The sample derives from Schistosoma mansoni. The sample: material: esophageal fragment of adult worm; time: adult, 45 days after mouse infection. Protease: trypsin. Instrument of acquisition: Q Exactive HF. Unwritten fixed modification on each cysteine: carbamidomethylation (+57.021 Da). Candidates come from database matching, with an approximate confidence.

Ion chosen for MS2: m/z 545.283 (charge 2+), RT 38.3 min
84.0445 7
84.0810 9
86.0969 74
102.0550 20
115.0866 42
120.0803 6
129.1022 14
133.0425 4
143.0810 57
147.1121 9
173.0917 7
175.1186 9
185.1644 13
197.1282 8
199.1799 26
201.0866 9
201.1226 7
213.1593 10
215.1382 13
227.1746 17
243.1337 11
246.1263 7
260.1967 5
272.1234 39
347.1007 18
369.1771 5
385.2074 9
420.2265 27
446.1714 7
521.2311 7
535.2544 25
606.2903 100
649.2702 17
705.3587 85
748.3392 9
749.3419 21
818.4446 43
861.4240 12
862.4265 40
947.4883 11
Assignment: AAELVADCIK
Estimated confidence: firm
Other candidates: none found
Chemical formula: C46H80N12O16S | Monoisotopic mass: 1088.5536 Da | Explained intensity: 78% | Bond coverage: 8 of 9 | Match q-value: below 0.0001 | Observed mass: 1088.551 Da | Order taken from the database: none
Ion assignments: y1 (147.1121) | y2 (260.1967) | y3 (420.2265) | y4 (535.2544) | y5 (606.2903) | y6 (705.3587) | y7 (818.4446) | y8 (947.4883) | b2 (143.0810) | b3 (272.1234) | b4 (385.2074) | y1-18 (129.1022) | a2 (115.0866) | int. AE-28 (173.0917) | int. LV-28 (185.1644) | int. AE (201.0866) | int. LV (213.1593) | int. EL-28 (215.1382) | int. EL (243.1337) | int. ADC (347.1007) | int. VADC (446.1714) | imm E-18 (84.0445) | imm K-17 (84.0810) | imm L/I (86.0969) | imm E (102.0550) | imm C(cam) (133.0425)